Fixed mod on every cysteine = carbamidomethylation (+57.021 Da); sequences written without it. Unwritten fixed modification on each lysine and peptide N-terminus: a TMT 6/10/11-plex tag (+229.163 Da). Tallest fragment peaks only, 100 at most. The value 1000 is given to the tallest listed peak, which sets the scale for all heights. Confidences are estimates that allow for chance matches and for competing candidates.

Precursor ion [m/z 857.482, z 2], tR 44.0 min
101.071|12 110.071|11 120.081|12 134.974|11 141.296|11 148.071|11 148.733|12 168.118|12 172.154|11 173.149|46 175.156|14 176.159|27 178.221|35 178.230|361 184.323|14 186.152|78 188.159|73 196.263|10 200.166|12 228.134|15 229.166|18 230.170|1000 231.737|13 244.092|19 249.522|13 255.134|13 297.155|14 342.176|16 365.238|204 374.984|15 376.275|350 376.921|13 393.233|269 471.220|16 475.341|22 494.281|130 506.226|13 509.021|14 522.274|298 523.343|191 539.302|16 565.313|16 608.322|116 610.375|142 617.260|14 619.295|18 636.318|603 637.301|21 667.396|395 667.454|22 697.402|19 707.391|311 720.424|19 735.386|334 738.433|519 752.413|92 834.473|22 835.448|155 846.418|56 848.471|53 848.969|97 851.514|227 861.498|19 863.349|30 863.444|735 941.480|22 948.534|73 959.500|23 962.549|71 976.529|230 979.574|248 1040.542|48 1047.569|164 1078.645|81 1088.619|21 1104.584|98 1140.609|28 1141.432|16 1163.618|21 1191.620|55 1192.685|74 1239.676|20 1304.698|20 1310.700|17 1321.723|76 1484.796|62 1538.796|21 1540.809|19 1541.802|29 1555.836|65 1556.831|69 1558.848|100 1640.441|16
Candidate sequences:
#1 YENVQIAGSFK, probability 99%
Modifications: only the fixed ones; Share of listed intensity explained: 81%; Bond coverage: 10 of 10; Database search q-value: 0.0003; Order taken from the database: none
Annotation:
- immonium Q, 101.071
- immonium F, 120.081
- internal VQ, 228.134
- cleaved tag, 230.170
- internal EN, 244.092
- internal NVQ, 342.176
- a1, 365.238
- y1, 376.275
- b1, 393.233
- internal ENVQ, 471.220
- a2, 494.281
- b2, 522.274
- y2, 523.343
- a3, 608.322
- y3, 610.375
- b3-NH3, 619.295
- b3, 636.318
- y4, 667.396
- a4, 707.391
- y5-H2O, 720.424
- b4, 735.386
- y5, 738.433
- a5, 835.448
- b5-NH3, 846.418
- precursor-H2O++, 848.471
- precursor-NH3++, 848.969
- y6, 851.514
- b5, 863.444
- a6, 948.534
- b6-NH3, 959.500
- y7-NH3, 962.549
- b6, 976.529
- y7, 979.574
- b7, 1047.569
- y8, 1078.645
- b8, 1104.584
- a9, 1163.618
- b9, 1191.620
- y9, 1192.685
- y10-NH3, 1304.698
- y10, 1321.723

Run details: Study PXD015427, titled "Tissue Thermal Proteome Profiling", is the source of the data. Derived from Rattus norvegicus. Thermal proteome profiling is applied to tissues from animals dosed with the histone deacetylase inhibitor panobinostat, and to whole blood, to map proteome-wide thermal stability and organ-specific target and off-target engagement. Samples heated across a temperature range are multiplexed with TMT10 labels, so each run holds several temperature points. Protein cleavage by trypsin. The measurements used Q Exactive as the mass spectrometer and HCD for fragmentation.